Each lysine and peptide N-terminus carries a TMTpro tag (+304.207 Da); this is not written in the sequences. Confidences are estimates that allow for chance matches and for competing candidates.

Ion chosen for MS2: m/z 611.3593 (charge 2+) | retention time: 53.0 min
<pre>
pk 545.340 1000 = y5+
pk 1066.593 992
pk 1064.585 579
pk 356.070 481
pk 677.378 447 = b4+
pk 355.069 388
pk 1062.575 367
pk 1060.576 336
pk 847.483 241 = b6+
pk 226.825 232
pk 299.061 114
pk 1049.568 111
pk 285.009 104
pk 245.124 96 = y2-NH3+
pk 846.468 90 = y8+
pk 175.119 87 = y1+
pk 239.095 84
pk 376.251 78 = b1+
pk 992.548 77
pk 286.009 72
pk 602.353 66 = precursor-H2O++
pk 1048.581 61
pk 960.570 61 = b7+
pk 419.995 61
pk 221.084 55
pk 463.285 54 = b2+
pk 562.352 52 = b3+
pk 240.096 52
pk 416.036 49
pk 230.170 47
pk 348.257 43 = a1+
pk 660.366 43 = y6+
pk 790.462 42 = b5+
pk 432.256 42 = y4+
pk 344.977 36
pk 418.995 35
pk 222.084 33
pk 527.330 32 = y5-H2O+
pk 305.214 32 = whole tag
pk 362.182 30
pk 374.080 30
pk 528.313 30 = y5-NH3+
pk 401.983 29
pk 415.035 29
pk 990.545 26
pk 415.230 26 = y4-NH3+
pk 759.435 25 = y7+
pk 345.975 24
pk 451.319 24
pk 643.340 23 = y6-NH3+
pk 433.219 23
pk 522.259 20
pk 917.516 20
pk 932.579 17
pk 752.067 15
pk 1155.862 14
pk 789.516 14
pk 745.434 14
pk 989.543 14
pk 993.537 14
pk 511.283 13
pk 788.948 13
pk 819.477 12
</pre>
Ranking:
  ASVDIGISR (near certain)
Mods: only the fixed ones
Molecular formula: C46[13C]7H93N13[15N]2O17
Theoretical neutral mass: 1220.7049 Da
Bond coverage: 8 of 8
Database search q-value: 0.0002
Precursor neutral mass: 1220.704 Da
Residues whose order the peaks leave open: none

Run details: Proteins were cut into peptides with trypsin. The mass spectrometer used for acquisition was Orbitrap Fusion Lumos.